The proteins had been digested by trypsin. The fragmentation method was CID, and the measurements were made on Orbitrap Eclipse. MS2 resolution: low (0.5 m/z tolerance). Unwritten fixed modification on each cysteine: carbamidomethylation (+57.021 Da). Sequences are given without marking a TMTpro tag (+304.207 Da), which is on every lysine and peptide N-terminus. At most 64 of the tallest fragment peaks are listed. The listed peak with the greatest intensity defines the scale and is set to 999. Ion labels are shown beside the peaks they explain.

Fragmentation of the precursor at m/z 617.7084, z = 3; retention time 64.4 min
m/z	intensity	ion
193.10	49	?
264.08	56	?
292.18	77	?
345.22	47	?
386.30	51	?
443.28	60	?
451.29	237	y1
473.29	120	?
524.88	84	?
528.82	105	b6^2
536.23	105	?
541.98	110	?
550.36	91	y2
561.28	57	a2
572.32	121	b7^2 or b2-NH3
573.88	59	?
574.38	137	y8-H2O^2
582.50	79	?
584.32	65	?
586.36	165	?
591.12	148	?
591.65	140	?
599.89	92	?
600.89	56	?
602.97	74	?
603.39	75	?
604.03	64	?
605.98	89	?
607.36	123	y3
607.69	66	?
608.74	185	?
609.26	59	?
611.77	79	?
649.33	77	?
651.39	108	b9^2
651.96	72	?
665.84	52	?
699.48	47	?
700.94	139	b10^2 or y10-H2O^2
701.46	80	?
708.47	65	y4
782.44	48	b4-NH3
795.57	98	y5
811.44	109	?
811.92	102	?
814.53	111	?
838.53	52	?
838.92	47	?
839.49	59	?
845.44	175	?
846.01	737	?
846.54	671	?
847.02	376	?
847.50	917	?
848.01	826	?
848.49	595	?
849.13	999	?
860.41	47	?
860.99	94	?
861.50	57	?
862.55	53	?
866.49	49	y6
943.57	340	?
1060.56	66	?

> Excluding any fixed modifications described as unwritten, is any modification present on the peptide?
No modification to report.

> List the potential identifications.
QRPLWASTGVK [firm]

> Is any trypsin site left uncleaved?
Count: 0.